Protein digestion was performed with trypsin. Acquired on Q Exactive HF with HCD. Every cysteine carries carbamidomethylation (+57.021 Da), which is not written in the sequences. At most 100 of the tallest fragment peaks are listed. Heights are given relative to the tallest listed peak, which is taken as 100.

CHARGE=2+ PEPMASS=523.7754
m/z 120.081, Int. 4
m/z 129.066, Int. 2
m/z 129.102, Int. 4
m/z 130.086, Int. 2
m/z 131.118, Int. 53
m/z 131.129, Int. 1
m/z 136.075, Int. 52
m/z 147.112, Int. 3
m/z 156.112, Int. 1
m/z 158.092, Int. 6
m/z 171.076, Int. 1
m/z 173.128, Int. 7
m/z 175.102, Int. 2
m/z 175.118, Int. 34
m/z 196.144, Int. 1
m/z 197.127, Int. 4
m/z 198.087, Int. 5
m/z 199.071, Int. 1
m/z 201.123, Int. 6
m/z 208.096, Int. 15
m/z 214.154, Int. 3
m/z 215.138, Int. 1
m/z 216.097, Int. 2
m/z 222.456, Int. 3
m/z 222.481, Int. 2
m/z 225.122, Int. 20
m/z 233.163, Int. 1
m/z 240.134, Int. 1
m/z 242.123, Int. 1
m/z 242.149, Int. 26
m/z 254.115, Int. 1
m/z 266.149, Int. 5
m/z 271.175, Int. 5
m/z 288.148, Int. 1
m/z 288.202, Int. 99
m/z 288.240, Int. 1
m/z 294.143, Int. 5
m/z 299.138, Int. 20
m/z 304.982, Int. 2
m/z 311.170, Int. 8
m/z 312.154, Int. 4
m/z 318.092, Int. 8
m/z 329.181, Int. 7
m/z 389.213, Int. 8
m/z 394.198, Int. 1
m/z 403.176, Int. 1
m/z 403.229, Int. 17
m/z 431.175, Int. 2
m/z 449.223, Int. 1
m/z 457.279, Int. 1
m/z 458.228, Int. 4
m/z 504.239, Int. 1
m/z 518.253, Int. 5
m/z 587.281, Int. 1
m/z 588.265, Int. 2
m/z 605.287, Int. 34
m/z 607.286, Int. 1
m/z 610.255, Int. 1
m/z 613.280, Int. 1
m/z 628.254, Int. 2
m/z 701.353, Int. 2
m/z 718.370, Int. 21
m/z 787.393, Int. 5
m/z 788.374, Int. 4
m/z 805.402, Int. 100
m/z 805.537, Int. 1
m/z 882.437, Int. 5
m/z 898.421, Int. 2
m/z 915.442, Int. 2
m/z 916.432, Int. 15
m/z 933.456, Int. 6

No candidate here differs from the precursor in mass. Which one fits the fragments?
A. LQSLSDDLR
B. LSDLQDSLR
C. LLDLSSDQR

A
Count of matched b and y ions: 10 for A, 4 for B and 2 for C.

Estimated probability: 0.99
Peak annotations:
m/z 158.092: y1-NH3
m/z 173.128: SL-CO internal
m/z 175.118: y1
m/z 198.087: QS-H2O internal
m/z 201.123: SL internal
m/z 214.154: a2
m/z 216.097: QS internal
m/z 225.122: b2-NH3
m/z 242.149: b2
m/z 271.175: y2-NH3
m/z 288.202: y2
m/z 294.143: y5-H2O++
m/z 311.170: b3-H2O
m/z 312.154: b3-NH3
m/z 318.092: SDD internal
m/z 329.181: b3
m/z 394.198: y7-H2O++
m/z 403.229: y3
m/z 431.175: LSDD internal
m/z 458.228: y8-H2O++
m/z 518.253: y4
m/z 587.281: y5-H2O
m/z 588.265: y5-NH3
m/z 605.287: y5
m/z 718.370: y6
m/z 787.393: y7-H2O
m/z 788.374: y7-NH3
m/z 805.402: y7
m/z 915.442: y8-H2O
m/z 916.432: y8-NH3
m/z 933.456: y8